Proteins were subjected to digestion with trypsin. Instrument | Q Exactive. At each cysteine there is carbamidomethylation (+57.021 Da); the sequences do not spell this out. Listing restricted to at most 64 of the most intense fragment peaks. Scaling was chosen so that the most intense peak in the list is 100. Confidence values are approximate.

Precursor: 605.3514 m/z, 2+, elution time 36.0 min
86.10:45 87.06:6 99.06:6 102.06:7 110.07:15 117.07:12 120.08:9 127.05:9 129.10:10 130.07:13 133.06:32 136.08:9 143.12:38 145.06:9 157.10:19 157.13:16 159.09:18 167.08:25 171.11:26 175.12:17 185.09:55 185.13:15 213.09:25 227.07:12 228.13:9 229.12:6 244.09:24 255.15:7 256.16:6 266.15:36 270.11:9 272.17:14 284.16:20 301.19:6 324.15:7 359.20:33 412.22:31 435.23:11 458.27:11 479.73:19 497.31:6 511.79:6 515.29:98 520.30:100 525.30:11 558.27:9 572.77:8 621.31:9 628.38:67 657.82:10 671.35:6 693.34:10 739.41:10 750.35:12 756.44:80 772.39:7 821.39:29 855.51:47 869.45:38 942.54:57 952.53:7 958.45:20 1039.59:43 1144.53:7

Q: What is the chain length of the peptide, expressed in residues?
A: It contains 12 residues.

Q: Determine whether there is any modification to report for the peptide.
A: No modifications to list.

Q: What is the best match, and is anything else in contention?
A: VAPSVQLGVSPR (0.99)

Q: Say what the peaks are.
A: 520.30 y10(2+) | 515.29 y5 | 756.44 y7 | 628.38 y6 | 942.54 y9 | 185.09 internal-PS | 855.51 y8 | 86.10 L/I immonium | 1039.59 y10 | 143.12 a2 | 266.15 internal-PSV-18 | 359.20 y3 | 412.22 internal-PSVQ | 171.11 b2 | 167.08 internal-PS-18 | 284.16 internal-PSV | 157.10 internal-GV | 175.12 y1 | 272.17 y2 | 525.30 internal-PSVQL | 458.27 y4 | 129.10 internal-GV-28 | 739.41 y7-17 | 228.13 internal-VQ | 255.15 y2-17 | 511.79 y10-17(2+)
Likely interfering peptide: GSGNDAGIWHAEFQNGR (3+), giving 145.06 b2 | 621.31 y5 | 750.35 y6 | 821.39 y7 | 958.45 y8 | 1144.53 y9